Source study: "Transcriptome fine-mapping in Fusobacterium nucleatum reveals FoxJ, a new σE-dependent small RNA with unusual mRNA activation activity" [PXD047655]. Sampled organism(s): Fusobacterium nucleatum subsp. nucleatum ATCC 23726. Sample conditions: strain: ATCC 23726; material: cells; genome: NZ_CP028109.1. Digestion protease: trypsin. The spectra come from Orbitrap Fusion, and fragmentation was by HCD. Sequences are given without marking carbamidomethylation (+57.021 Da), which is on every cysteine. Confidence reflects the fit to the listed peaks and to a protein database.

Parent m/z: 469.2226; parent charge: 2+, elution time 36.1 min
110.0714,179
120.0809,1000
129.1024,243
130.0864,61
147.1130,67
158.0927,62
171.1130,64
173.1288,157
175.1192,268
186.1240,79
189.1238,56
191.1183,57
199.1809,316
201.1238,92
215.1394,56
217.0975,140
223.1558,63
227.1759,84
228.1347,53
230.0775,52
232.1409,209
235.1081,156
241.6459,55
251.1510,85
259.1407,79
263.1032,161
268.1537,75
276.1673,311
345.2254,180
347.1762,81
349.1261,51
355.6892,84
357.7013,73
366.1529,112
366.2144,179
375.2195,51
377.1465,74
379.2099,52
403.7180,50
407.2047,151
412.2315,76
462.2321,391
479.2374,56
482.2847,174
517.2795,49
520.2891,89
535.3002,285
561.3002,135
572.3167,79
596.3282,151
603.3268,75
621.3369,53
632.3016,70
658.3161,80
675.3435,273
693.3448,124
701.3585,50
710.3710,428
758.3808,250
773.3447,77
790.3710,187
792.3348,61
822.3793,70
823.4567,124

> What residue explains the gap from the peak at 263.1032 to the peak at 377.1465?
For a gap of 114.0433, the match is asparagine (N), with residue mass 114.0429.

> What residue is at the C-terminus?
Arginine (R)

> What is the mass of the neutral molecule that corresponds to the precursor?
Using (m/z − 1.00728) × 2, the mass is 936.431 Da.

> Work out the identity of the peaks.
120.08 (imm F), 462.23 (y4), 276.17 (y2), 675.34 (y6), 175.12 (y1), 790.37 (y7), 263.10 (b2), 235.11 (a2), 561.30 (y5), 658.32 (y6-NH3), 259.14 (y2-NH3), 773.34 (y7-NH3), 377.15 (b3), 158.09 (y1-NH3)

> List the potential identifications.
- FDNVGETR (prob. 99%)
Apparently also in the isolation window: ILNNHIGR (2+, m/z 468.77): 227.18 (b2), 232.14 (y2), 345.23 (y3), 482.28 (y4), 596.33 (y5), 710.37 (y6), 823.46 (y7)